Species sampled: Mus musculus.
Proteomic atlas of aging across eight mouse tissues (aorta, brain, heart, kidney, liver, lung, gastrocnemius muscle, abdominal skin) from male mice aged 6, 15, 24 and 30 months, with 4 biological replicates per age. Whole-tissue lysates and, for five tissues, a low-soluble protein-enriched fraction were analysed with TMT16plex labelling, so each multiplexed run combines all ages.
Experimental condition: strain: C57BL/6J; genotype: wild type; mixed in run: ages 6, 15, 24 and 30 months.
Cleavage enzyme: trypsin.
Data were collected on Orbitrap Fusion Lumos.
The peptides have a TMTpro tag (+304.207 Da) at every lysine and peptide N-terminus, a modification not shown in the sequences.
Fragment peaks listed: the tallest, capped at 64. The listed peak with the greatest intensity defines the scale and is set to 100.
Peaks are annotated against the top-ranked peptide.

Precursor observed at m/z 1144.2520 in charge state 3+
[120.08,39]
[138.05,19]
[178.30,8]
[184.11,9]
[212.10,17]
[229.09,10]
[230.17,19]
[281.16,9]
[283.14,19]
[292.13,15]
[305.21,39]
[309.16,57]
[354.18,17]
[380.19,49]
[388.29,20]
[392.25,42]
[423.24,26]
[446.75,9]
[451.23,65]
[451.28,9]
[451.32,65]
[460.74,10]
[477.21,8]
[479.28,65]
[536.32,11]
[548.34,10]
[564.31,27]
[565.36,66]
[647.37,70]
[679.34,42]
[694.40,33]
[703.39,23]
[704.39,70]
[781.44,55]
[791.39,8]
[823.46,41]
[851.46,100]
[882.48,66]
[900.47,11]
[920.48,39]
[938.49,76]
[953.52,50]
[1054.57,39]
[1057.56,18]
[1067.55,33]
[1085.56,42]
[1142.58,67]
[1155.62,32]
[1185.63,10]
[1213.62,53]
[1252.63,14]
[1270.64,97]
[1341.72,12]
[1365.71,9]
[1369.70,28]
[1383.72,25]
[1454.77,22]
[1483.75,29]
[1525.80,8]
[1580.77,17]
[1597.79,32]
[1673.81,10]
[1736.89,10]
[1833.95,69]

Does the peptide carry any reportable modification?
No modifications to list.

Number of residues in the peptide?
Length: 29 residues.

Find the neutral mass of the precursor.
3429.734 Da. Working: subtract the proton mass 1.00728 from the m/z, then multiply by 3.

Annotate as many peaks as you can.
451.32 = y1 +K, 565.36 = y2 +N, 694.40 = y3 +E, 781.44 = y4 +S, 882.48 = y5 +T, 953.52 = y6 +A, 1054.57 = y7 +T, 1155.62 = y8 +T, 1383.72 = y10 +ID, 1454.77 = y11 +A, 1525.80 = y12 +A, 1736.89 = y14 +PN, 1833.95 = y15 +P, 392.25 = b1 +S, 479.28 = b2 +S, 647.37 = b4 +PA, 704.39 = b5 +G, 851.46 = b6 +F, 938.49 = b7 +S, 1085.56 = b8 +F, 1142.58 = b9 +G, 1213.62 = b10 +A, 1270.64 = b11 +G, 1369.70 = b12 +V, 1483.75 = b13 +N, 1597.79 = b14 +N, 1365.71 = y10-H2O, 920.48 = b7-H2O, 1067.55 = b8-H2O, 1252.63 = b11-H2O, 1580.77 = b14-NH3, 451.28 = a2, 548.34 = a3, 823.46 = a6, 1057.56 = a8, 1185.63 = a10, 1341.72 = a12, 184.11 = int. NP-CO, 212.10 = int. NP, 229.09 = int. NN, 283.14 = int. PNA, 292.13 = int. GFS, 309.16 = int. NPP, 354.18 = int. PNAA, 380.19 = int. PPNA, 451.23 = int. PPNAA, 564.31 = int. PPNAAI, 120.08 = imm. F, 305.21 = cleaved tag

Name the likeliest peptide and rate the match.
  SSPAGFSFGAGVNNPPNAAIDTTATSENK: 99%

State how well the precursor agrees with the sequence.
The theoretical value, m/z 1144.2505, yields a relative error of +1.3 ppm.

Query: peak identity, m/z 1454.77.
For m/z 1454.77, the assignment is y11: the last 11 residues (AIDTTATSENK), charge 1+.